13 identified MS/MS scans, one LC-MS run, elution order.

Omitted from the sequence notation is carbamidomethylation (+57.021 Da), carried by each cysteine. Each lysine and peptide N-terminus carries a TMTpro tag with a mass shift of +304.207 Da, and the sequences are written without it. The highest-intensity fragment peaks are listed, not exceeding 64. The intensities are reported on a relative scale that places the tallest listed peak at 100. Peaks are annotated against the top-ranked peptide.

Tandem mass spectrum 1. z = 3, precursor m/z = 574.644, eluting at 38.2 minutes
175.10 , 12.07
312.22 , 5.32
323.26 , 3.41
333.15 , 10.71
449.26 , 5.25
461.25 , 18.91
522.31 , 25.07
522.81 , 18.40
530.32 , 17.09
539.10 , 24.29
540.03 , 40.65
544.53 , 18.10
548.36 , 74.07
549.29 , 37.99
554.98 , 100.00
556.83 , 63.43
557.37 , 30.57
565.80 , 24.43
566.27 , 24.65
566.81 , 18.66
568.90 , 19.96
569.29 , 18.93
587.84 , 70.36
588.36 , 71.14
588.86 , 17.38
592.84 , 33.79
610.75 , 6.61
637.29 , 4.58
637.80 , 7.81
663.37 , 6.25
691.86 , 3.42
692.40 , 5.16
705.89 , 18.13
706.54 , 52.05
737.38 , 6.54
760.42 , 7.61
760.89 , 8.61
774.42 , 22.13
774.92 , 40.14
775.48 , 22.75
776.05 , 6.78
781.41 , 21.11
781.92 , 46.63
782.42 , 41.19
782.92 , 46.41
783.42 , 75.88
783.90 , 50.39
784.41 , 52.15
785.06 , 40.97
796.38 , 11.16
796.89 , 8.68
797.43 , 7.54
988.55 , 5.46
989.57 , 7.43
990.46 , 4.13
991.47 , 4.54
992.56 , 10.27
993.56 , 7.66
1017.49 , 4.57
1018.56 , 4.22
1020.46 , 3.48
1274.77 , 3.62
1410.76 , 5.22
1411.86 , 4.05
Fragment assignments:
mz,ion
175.10,y1
312.22,y2
323.26,y5-H2O 2+
449.26,y3
530.32,b6 2+ or y4-H2O
548.36,y4
568.90,p-H2O 3+
587.84,b7 2+
637.29,b8 2+
663.37,y5
705.89,b9 2+
774.42,b10 2+
1410.76,b9
1411.86,b9 M+1
Matches:
1) VRPICEDVHHR, fairly confident
Molecular formula: C67[13C]7H121N23[15N]2O20S
Calculated monoisotopic mass: 1720.9116 Da
Organism: Streptomyces formicae
Neutral mass: 1720.910 Da
Order not shown by the fragments: V1-E6

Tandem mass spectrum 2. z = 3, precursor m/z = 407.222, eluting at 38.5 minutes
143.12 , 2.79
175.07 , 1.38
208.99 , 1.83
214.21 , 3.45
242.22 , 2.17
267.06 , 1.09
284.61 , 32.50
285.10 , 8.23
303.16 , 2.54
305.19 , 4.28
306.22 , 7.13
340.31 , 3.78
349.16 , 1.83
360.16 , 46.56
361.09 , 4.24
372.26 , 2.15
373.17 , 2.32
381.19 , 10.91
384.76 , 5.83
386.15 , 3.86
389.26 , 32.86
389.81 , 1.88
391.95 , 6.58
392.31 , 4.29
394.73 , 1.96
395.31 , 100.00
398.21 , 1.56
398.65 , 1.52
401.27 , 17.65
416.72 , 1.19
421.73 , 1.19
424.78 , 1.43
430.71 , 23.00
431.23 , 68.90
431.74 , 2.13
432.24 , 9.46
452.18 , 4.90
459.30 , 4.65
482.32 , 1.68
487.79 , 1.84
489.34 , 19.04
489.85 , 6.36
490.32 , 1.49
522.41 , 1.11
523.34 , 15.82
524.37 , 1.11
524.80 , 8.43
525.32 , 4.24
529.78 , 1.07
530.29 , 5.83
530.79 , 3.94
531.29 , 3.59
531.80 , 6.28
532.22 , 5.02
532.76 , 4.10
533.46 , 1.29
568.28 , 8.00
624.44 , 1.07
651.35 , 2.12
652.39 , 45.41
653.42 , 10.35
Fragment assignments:
mz,ion
284.61,y6 2+
303.16,y3
360.16,y4
361.09,y4 M+1
384.76,y8 2+
395.31,b4 2+
401.27,p-H2O 3+
430.71,b5 2+
431.23,y5
452.18,b1
459.30,b6 2+
523.34,b2
524.37,b2 M+1
568.28,y6
652.39,b3
653.42,b3 M+1
Matches:
1) FAEHAGGAR, confident
Molecular formula: C47[13C]7H83N15[15N]2O15
Calculated monoisotopic mass: 1218.6430 Da
Organism: Streptomyces formicae
Neutral mass: 1218.644 Da
Order not shown by the fragments: G7-R9

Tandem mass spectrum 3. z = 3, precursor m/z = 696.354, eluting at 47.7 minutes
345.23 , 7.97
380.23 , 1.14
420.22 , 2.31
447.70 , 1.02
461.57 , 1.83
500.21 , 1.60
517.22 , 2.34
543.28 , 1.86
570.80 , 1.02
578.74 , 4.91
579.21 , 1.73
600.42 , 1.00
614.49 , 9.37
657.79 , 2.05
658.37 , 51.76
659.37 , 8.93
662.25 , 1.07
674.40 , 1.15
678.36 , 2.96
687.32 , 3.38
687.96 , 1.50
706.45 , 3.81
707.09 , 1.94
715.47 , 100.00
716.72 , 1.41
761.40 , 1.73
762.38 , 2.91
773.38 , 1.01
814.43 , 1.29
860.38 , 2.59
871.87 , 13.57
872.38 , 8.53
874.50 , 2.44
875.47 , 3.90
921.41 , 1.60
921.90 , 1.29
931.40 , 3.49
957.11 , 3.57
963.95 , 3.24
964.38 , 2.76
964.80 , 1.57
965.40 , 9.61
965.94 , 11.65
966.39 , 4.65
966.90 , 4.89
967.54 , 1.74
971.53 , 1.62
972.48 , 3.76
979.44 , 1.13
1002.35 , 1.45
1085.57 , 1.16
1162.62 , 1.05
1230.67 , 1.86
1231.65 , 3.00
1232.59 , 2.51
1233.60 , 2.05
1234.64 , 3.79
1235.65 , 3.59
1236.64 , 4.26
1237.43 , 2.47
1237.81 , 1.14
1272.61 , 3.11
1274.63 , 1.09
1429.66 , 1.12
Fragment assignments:
mz,ion
345.23,y3
578.74,b7 2+
614.49,b8 2+
657.79,b9 2+
658.37,y6
659.37,y6 M+1
706.45,b10-H2O 2+
715.47,b10 2+
860.38,y8
871.87,b13 2+
931.40,y9
957.11,b15 2+
Matches:
1) RPNSYYAASDPTDVAR, confident
Molecular formula: C84[13C]7H140N24[15N]2O30
Calculated monoisotopic mass: 2086.0404 Da
Organism: Streptomyces formicae
Neutral mass: 2086.040 Da
Order not shown by the fragments: R1-A7, P11-D13, V14-A15

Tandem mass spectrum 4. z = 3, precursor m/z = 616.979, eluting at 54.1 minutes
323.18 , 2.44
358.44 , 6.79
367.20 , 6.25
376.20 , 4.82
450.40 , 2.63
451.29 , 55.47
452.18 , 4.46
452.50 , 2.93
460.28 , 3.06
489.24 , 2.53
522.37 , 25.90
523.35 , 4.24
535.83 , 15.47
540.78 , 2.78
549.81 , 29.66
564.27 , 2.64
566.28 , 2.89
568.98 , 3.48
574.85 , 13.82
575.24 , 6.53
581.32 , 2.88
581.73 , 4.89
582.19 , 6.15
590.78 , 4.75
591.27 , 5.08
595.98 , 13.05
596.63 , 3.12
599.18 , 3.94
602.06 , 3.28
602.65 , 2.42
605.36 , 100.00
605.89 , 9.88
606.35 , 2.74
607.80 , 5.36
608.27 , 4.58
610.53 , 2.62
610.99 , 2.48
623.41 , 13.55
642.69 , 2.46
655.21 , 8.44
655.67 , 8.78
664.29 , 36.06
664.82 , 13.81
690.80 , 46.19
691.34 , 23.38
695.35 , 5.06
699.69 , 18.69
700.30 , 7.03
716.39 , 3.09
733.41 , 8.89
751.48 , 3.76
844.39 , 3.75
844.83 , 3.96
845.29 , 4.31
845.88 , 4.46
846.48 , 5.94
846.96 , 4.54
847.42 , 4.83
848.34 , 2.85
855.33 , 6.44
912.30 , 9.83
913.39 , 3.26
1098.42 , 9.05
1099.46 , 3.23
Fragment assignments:
mz,ion
451.29,y1
452.18,y1 M+1
522.37,y2
523.35,y2 M+1
549.81,b6 2+
566.28,b2
623.41,y3
655.21,b8-H2O 2+
664.29,b8 2+
690.80,b9-H2O 2+
695.35,b3
699.69,b9 2+
733.41,y4-H2O
751.48,y4
855.33,b4
912.30,b5
913.39,b5 M+1
1098.42,b6
1099.46,b6 M+1
Matches:
1) CTECGWQTAK, confident
Molecular formula: C66[13C]14H127N17[15N]4O24S2
Calculated monoisotopic mass: 1847.9155 Da
Organism: Streptomyces formicae
Neutral mass: 1847.915 Da
Order not shown by the fragments: C1-T2

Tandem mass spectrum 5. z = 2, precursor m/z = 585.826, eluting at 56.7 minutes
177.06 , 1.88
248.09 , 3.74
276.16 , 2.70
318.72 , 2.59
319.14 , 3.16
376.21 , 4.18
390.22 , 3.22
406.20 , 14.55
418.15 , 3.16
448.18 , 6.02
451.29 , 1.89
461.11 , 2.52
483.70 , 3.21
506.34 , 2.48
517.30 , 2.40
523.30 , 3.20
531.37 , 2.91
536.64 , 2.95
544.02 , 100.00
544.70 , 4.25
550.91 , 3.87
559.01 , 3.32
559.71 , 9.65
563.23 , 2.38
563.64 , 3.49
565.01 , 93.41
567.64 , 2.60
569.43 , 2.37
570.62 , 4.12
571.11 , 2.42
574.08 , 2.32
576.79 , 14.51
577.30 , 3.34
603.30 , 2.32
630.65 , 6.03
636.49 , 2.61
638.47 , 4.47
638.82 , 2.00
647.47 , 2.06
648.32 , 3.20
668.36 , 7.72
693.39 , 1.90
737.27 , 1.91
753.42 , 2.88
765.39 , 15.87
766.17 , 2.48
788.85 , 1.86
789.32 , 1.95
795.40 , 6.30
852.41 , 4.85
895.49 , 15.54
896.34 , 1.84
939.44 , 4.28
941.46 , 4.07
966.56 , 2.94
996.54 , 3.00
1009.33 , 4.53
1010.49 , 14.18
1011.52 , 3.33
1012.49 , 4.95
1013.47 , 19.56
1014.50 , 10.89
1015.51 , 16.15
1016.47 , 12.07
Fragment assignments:
mz,ion
319.14,y3
376.21,b1
406.20,y4
523.30,b2
576.79,p-H2O 2+
636.49,b3
648.32,y6
765.39,b4
795.40,y7
852.41,b5
939.44,b6
996.54,b7
Matches:
1) AFLESSGR, fairly confident
Molecular formula: C45[13C]7H84N12[15N]2O16
Calculated monoisotopic mass: 1169.6365 Da
Organism: Streptomyces formicae
Neutral mass: 1169.637 Da
Order not shown by the fragments: none

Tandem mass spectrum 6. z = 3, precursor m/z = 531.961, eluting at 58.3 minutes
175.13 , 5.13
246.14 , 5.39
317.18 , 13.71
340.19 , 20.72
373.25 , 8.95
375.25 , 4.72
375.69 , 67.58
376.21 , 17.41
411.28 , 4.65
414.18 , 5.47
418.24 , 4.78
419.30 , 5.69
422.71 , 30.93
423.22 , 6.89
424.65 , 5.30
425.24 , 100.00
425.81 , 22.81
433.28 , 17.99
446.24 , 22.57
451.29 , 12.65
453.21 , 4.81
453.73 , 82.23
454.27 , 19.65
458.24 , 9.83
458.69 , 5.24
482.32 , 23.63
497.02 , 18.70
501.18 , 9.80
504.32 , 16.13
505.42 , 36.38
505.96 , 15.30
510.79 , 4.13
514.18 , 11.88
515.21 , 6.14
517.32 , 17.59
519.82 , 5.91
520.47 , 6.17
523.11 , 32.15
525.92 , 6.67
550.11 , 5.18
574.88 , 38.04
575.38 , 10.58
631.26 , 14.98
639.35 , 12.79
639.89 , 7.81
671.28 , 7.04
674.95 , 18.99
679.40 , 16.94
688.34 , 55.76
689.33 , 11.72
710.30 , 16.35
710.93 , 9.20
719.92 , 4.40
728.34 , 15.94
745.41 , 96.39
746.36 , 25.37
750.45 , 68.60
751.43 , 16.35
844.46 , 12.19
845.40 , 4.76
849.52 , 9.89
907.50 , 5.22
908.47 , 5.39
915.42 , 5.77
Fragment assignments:
mz,ion
175.13,y1
246.14,y2
317.18,y3
373.25,y8 2+
375.69,b4 2+
422.71,y9 2+
425.24,b5 2+
433.28,b1
446.24,y4
453.73,b6 2+
458.24,y10 2+
482.32,b7 2+
504.32,a2
517.32,y5
574.88,b9 2+
631.26,y6
639.35,b10 2+
671.28,y7-NH3
674.95,b11 2+
679.40,b3
688.34,y7
689.33,y7 M+1
710.30,b12 2+
728.34,y8-NH3
745.41,y8
746.36,y8 M+1
750.45,b4
751.43,b4 M+1
844.46,y9
845.40,y9 M+1
849.52,b5
915.42,y10
Matches:
1) QVFAVGGNAEAAR, confident
Molecular formula: C63[13C]7H113N19[15N]2O21
Calculated monoisotopic mass: 1592.8595 Da
Organism: Streptomyces formicae
Neutral mass: 1592.861 Da
Order not shown by the fragments: V2-F3

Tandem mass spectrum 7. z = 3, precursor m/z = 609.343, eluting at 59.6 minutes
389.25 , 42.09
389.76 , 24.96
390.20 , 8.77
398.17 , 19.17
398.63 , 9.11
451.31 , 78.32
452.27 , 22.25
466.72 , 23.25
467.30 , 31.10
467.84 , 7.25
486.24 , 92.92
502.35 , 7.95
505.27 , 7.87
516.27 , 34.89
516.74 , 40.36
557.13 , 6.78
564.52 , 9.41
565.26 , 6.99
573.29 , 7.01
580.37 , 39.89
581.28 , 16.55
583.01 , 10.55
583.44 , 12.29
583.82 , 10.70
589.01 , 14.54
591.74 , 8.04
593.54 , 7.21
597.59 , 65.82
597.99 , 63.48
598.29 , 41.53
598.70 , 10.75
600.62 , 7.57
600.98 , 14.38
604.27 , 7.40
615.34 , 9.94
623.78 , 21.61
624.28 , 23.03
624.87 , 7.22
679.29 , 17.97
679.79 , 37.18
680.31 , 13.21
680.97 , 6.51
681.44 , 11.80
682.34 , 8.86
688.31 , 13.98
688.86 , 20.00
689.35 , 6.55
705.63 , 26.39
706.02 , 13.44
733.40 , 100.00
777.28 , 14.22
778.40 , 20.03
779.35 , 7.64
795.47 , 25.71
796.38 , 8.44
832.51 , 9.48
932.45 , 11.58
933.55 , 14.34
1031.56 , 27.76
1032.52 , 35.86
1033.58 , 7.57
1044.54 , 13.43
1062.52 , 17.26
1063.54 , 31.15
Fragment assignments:
mz,ion
451.31,y1
452.27,y1 M+1
466.72,b6 2+
516.74,b7 2+
564.52,b8-H2O 2+
573.29,b8 2+
580.37,y2
581.28,y2 M+1
597.59,y8 2+
604.27,a3
623.78,b9 2+
688.31,b10 2+
778.40,y4-NH3
779.35,y4-NH3 M+1
795.47,y4
796.38,y4 M+1
932.45,b6
1031.56,b7
Matches:
1) VLDENGVNTEK, confident
Molecular formula: C66[13C]14H134N16[15N]4O27
Calculated monoisotopic mass: 1825.0078 Da
Organism: Streptomyces formicae
Neutral mass: 1825.007 Da
Order not shown by the fragments: V1-D3, E4-G6

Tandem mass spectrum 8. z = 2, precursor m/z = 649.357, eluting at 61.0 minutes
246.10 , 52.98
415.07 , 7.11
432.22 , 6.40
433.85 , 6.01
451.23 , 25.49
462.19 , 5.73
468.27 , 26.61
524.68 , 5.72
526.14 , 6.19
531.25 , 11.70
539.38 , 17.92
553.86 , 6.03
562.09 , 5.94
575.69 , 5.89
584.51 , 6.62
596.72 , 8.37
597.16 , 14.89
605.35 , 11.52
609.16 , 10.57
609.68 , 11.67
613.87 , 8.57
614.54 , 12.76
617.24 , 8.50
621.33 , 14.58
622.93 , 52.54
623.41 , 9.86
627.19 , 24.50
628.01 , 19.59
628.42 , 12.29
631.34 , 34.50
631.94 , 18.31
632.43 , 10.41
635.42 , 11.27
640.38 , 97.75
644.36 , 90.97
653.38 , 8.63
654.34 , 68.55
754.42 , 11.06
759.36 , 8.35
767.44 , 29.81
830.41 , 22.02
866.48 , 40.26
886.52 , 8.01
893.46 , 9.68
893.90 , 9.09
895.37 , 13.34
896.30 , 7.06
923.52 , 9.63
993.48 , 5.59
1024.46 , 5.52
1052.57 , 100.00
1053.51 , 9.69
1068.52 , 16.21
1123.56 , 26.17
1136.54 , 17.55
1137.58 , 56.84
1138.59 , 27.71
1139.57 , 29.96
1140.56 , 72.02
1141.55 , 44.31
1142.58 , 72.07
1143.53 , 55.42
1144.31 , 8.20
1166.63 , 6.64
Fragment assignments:
mz,ion
246.10,y2
432.22,y4
468.27,b1
531.25,y5
539.38,b2
640.38,p-H2O 2+
644.36,y6
654.34,b3
759.36,y7
767.44,b4
830.41,y8
866.48,b5
923.52,b6
1024.46,a7
1052.57,b7
1053.51,b7 M+1
1123.56,b8
Matches:
1) YADIVGEAR, confident
Molecular formula: C51[13C]7H93N13[15N]2O18
Calculated monoisotopic mass: 1296.6999 Da
Organism: Streptomyces formicae
Neutral mass: 1296.699 Da
Order not shown by the fragments: none

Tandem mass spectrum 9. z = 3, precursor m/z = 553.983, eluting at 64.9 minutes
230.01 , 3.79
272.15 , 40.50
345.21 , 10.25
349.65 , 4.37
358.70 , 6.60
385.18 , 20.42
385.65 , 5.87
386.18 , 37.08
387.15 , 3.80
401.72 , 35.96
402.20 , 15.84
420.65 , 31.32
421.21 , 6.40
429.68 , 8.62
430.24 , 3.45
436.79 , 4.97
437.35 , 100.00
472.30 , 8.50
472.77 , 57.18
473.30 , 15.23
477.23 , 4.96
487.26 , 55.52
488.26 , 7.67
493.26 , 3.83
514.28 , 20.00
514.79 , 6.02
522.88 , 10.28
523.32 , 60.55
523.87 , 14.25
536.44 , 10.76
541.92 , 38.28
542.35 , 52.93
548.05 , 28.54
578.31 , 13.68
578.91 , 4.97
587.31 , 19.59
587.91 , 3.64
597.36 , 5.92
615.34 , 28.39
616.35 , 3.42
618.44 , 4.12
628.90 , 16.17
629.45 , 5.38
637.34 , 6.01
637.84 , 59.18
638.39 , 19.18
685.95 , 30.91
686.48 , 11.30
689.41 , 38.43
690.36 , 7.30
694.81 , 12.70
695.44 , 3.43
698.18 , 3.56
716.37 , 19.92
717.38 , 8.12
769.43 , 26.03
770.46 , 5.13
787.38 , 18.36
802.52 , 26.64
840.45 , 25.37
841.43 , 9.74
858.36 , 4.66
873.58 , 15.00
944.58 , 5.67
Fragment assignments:
mz,ion
272.15,y2
349.65,y6-H2O 2+
358.70,y6 2+
385.18,y7-H2O 2+
386.18,y3
387.15,y3 M+1
429.68,y8 2+
437.35,b6 2+
472.77,b7 2+
477.23,y9-H2O 2+
487.26,y4
488.26,y4 M+1
514.28,b8-H2O 2+
523.32,b8 2+
548.05,p-H2O 3+
578.31,b9-H2O 2+
587.31,b9 2+
597.36,y5-H2O
615.34,y5
616.35,y5 M+1
618.44,b3
628.90,y12 2+ or b10-H2O 2+
637.84,b10 2+
685.95,b11-H2O 2+
689.41,b4
690.36,b4 M+1
694.81,b11 2+
716.37,y6
717.38,y6 M+1
769.43,y7-H2O
770.46,y7-H2O M+1
787.38,y7
802.52,b5
840.45,y8-H2O
841.43,y8-H2O M+1
858.36,y8
873.58,b6
944.58,b7
Matches:
1) VVDAIAATQTNPR, confident
Molecular formula: C65[13C]7H123N19[15N]2O23
Calculated monoisotopic mass: 1658.9276 Da
Organism: Streptomyces formicae
Neutral mass: 1658.927 Da
Order not shown by the fragments: V1-D3, P12-R13

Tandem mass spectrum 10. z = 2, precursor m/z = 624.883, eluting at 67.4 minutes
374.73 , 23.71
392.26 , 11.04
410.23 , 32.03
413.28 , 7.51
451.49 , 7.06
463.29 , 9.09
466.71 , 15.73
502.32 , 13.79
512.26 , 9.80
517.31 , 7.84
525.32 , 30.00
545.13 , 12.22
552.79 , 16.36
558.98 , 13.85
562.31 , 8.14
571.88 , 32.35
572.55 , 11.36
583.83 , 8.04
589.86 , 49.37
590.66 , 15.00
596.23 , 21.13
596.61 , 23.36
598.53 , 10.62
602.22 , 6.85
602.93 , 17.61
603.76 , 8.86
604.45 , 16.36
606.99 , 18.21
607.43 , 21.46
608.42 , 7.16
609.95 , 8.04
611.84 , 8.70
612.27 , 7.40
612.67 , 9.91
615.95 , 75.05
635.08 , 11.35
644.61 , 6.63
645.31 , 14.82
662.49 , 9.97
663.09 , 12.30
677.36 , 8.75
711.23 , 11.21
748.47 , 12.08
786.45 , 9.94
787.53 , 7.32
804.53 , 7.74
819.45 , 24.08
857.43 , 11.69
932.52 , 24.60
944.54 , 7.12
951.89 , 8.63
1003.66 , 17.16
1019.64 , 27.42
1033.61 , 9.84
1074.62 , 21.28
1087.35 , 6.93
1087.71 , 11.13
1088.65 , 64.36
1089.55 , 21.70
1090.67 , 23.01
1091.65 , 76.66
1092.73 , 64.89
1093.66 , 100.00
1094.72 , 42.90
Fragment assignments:
mz,ion
392.26,b1
413.28,y4-NH3
463.29,b2
615.95,p-H2O 2+
677.36,b4
748.47,b5
786.45,y8
819.45,b6
857.43,y9
932.52,b7
1003.66,b8
1074.62,b9
Matches:
1) SATLAALAAR, fairly confident
Molecular formula: C48[13C]7H98N14[15N]2O16
Calculated monoisotopic mass: 1247.7522 Da
Organism: Streptomyces formicae
Neutral mass: 1247.751 Da
Order not shown by the fragments: T3-L4

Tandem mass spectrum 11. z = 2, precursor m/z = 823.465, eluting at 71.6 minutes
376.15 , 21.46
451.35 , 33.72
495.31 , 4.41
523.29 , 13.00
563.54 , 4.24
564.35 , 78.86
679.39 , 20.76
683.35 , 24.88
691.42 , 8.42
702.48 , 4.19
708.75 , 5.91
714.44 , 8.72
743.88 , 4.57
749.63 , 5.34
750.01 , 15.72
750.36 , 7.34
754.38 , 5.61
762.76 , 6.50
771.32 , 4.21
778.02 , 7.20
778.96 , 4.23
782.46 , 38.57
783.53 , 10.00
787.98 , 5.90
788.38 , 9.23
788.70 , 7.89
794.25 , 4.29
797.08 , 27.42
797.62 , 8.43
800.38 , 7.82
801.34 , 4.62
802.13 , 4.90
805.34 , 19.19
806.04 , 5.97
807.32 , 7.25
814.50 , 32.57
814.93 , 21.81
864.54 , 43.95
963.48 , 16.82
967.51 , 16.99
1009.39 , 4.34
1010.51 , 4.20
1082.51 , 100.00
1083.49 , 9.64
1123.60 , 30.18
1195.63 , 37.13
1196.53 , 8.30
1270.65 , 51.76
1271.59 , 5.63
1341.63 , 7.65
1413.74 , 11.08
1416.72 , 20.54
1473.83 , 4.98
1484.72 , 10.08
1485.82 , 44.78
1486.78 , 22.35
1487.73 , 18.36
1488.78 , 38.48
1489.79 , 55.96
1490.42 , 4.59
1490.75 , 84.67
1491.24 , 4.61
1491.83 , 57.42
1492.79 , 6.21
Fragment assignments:
mz,ion
376.15,b1
451.35,y1
495.31,a2
523.29,b2
564.35,y2
679.39,y3
683.35,b3
754.38,a4
782.46,b4
783.53,b4 M+1
814.50,p-H2O 2+
864.54,y5
963.48,y6
967.51,b6
1082.51,b7
1083.49,b7 M+1
1123.60,y7
1195.63,b8
1196.53,b8 M+1
1270.65,y8
1271.59,y8 M+1
Matches:
1) AFCVGQDLK, confident
Molecular formula: C61[13C]14H122N14[15N]4O20S
Calculated monoisotopic mass: 1644.9155 Da
Neutral mass: 1644.915 Da
Order not shown by the fragments: G5-Q6

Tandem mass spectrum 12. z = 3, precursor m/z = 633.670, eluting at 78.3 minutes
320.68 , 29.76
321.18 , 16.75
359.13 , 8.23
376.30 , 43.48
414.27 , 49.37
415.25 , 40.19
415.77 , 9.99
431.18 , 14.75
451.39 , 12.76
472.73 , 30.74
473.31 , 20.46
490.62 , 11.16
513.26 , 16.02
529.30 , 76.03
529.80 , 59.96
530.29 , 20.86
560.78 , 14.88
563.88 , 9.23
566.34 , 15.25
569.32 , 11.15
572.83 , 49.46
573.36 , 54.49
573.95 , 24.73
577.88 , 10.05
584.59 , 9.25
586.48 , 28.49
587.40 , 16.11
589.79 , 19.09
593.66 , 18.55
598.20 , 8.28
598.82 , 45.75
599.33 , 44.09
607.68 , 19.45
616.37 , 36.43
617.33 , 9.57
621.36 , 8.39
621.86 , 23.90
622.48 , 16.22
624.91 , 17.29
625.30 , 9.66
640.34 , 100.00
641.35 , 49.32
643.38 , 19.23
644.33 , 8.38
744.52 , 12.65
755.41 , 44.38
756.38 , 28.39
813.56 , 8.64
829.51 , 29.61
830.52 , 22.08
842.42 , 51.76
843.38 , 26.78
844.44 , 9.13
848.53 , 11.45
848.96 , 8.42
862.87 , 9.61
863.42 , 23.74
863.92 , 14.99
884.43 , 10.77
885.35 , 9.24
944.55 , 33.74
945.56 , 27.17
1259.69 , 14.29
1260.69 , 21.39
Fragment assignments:
mz,ion
320.68,y6 2+
376.30,b1
414.27,y4
473.31,b2
529.30,b7 2+
563.88,b8-H2O 2+
572.83,b8 2+
586.48,b3
621.36,b9-H2O 2+
640.34,y6
641.35,y6 M+1
643.38,b4
644.33,b4 M+1
755.41,y7
756.38,y7 M+1
829.51,b5
842.42,y8
843.38,y8 M+1
944.55,b6
1259.69,b9
Matches:
1) APIGWDLSDPEPAAR, confident
Molecular formula: C79[13C]7H132N20[15N]2O26
Calculated monoisotopic mass: 1897.9859 Da
Organism: Streptomyces formicae
Neutral mass: 1897.988 Da
Order not shown by the fragments: P10-E11, P12-R15

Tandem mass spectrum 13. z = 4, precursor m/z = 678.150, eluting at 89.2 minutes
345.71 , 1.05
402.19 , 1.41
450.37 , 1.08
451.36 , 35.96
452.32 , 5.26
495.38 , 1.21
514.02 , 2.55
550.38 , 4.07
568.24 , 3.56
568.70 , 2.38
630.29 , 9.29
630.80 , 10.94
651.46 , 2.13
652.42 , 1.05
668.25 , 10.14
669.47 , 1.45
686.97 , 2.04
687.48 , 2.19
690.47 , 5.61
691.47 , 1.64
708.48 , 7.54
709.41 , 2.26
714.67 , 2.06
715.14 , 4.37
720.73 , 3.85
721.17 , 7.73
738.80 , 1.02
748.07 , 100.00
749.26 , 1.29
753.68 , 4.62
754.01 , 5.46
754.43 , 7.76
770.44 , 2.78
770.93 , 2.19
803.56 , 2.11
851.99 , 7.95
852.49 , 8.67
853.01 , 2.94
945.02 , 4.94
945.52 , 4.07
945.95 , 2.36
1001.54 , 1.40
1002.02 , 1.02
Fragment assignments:
mz,ion
451.36,y1
452.32,y1 M+1
550.38,y2
651.46,y3
652.42,y3 M+1
690.47,y4-H2O
691.47,y4-H2O M+1
708.48,y4
709.41,y4 M+1
803.56,y5-H2O
851.99,b10 2+
945.02,b11 2+
Matches:
1) KVYPGTDVAYWIGTVK, fairly confident
Molecular formula: C110[13C]21H204N22[15N]6O32
Calculated monoisotopic mass: 2708.5723 Da
Organism: Streptomyces formicae
Neutral mass: 2708.571 Da
Order not shown by the fragments: K1-Y10

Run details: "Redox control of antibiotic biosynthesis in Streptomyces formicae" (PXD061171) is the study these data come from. This one is from Streptomyces formicae. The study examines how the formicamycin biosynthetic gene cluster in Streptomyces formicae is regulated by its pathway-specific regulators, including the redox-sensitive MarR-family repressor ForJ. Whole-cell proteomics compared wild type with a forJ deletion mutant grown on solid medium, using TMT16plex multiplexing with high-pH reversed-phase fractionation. Conditions of this sample: material: whole-cell biomass; medium: SFM agar; time: 5 days growth. The protease here was trypsin. Run on Orbitrap Eclipse, fragmented with CID. Fragment m/z values are accurate only to about 0.5.